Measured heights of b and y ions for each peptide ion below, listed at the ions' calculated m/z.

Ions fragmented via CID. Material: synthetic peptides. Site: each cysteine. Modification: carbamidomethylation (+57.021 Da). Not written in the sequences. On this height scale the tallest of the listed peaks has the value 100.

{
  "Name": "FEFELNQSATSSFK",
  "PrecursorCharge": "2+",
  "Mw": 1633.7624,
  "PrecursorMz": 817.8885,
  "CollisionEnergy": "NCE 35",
  "mz": [277.118, 294.181, 381.213, 424.187, 468.245, 541.777, 553.229, 569.293, 640.330, 666.313, 679.833, 727.362, 744.354, 780.356, 855.421, 908.415, 969.464, 995.447, 1066.484, 1082.548, 1167.532, 1211.590, 1254.564, 1341.596, 1358.659, 1488.664],
  "I": [22, 4, 10, 10, 21, 3, 18, 30, 23, 25, 76, 69, 3, 11, 33, 20, 100, 6, 10, 51, 10, 31, 6, 5, 27, 3],
  "ion": ["b2", "y2", "y3", "b3", "y4", "y10(2+)", "b4", "y5", "y6", "b5", "y12(2+)", "y7", "y13(2+)", "b6", "y8", "b7", "y9", "b8", "b9", "y10", "b10", "y11", "b11", "b12", "y12", "b13"]
}

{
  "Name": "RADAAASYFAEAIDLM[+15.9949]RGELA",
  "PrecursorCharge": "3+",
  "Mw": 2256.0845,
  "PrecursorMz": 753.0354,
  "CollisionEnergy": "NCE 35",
  "mz": [477.227, 545.304, 577.267, 612.786, 669.328, 692.340, 726.841, 783.383, 805.424, 806.379, 856.901, 886.930, 920.451, 934.952, 953.448, 963.462, 1027.984, 1033.535],
  "I": [1, 2, 4, 7, 8, 2, 5, 5, 2, 1, 7, 1, 3, 17, 1, 7, 100, 1],
  "ion": ["b9(2+)", "y5", "b11(2+)", "b12(2+)", "b13(2+)", "y6", "b14(2+)", "b15(2+)", "y7", "b8", "b16(2+)", "y16(2+)", "y8", "b17(2+)", "b9", "b18(2+)", "b19(2+)", "y9"]
}

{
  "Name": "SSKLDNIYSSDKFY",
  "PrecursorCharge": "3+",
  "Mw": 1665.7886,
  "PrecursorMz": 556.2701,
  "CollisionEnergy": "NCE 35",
  "mz": [182.081, 303.166, 329.150, 330.155, 373.671, 379.706, 416.250, 455.203, 457.245, 461.237, 504.753, 511.745, 531.277, 572.271, 605.783, 645.320, 659.304, 669.830, 682.822, 743.365, 746.336, 746.870, 758.404, 909.399, 921.468],
  "I": [8, 2, 3, 1, 9, 11, 3, 34, 5, 21, 7, 3, 4, 7, 3, 13, 14, 8, 1, 100, 46, 19, 34, 18, 5],
  "ion": ["y1", "b3", "y2", "y5(2+)", "y6(2+)", "b7(2+)", "b4", "y7(2+)", "y3", "b8(2+)", "b9(2+)", "y8(2+)", "b5", "y4", "b11(2+)", "b6", "y5", "b12(2+)", "y11(2+)", "b13(2+)", "y6", "y12(2+)", "b7", "y7", "b8"]
}

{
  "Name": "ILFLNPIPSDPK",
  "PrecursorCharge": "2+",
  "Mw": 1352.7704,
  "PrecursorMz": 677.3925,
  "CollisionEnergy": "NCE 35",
  "mz": [227.175, 244.166, 328.684, 359.193, 374.244, 377.211, 434.232, 446.225, 487.328, 490.774, 543.277, 564.308, 601.371, 620.850, 656.361, 698.424, 753.414, 811.508, 867.457, 908.560, 980.541, 995.592, 1110.619, 1127.609, 1207.672, 1240.694],
  "I": [7, 11, 2, 4, 24, 1, 4, 4, 12, 3, 59, 30, 43, 22, 16, 6, 100, 29, 48, 4, 19, 3, 19, 15, 3, 2],
  "ion": ["b2", "y2", "y6(2+)", "y3", "b3", "y7(2+)", "y8(2+)", "y4", "b4", "y9(2+)", "y5", "y10(2+)", "b5", "y11(2+)", "y6", "b6", "y7", "b7", "y8", "b8", "y9", "b9", "b10", "y10", "b11", "y11"]
}

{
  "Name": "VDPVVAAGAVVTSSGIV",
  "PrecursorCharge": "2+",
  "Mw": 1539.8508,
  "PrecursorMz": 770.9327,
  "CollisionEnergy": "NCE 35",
  "mz": [312.155, 375.224, 411.224, 462.256, 510.292, 563.304, 581.329, 652.366, 662.372, 709.388, 761.440, 780.425, 832.477, 879.493, 889.499, 960.536, 978.562, 1031.573, 1079.609, 1130.642, 1166.642, 1253.674, 1310.695, 1326.763, 1423.779],
  "I": [5, 3, 17, 5, 76, 41, 41, 56, 76, 16, 76, 36, 11, 87, 48, 44, 56, 100, 11, 24, 7, 3, 24, 23, 3],
  "ion": ["b3", "y4", "b4", "y5", "b5", "y6", "b6", "b7", "y7", "b8", "y8", "b9", "y9", "b10", "y10", "y11", "b11", "y12", "b12", "y13", "b13", "b14", "b15", "y15", "b16"]
}